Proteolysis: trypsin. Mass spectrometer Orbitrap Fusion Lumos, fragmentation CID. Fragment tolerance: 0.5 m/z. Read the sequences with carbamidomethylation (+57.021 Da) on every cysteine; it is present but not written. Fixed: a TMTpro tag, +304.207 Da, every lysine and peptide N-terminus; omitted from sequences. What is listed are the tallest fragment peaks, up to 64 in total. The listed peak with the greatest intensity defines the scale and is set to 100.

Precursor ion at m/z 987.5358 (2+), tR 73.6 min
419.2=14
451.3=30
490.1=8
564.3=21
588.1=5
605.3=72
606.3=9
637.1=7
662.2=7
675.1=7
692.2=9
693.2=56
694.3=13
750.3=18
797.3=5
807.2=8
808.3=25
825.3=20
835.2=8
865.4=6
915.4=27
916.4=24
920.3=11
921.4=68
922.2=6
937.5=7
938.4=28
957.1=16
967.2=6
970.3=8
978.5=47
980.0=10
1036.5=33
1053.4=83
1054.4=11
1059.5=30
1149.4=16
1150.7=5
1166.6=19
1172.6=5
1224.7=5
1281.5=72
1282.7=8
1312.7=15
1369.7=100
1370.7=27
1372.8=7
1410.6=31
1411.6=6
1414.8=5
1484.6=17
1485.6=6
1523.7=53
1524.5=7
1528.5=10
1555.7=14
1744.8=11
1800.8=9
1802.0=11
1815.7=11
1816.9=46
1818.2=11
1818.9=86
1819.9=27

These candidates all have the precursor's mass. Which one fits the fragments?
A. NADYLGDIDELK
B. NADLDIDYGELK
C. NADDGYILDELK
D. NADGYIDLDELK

Best fit: D
Matched b and y ion counts: 18 for A, 14 for B, 16 for C and 22 for D.

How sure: 99%
Fragment assignments: 419.2 is b1; 451.3 is y1; 490.1 is b2; 564.3 is y2; 588.1 is b3-NH3; 605.3 is b3; 606.3 is b3 iso1; 662.2 is b4; 693.2 is y3; 694.3 is y3 iso1; 797.3 is a5; 808.3 is b5-NH3; 825.3 is b5; 920.3 is b6-H2O; 921.4 is y5; 938.4 is b6; 978.5 is p-H2O++; 1036.5 is y6; 1053.4 is b7; 1054.4 is b7 iso1; 1149.4 is b8-NH3 or y7; 1166.6 is b8; 1281.5 is b9; 1282.7 is b9 iso1; 1312.7 is y8; 1369.7 is y9; 1370.7 is y9 iso1; 1410.6 is b10; 1411.6 is b10 iso1; 1484.6 is y10; 1485.6 is y10 iso1; 1523.7 is b11; 1524.5 is b11 iso1; 1555.7 is y11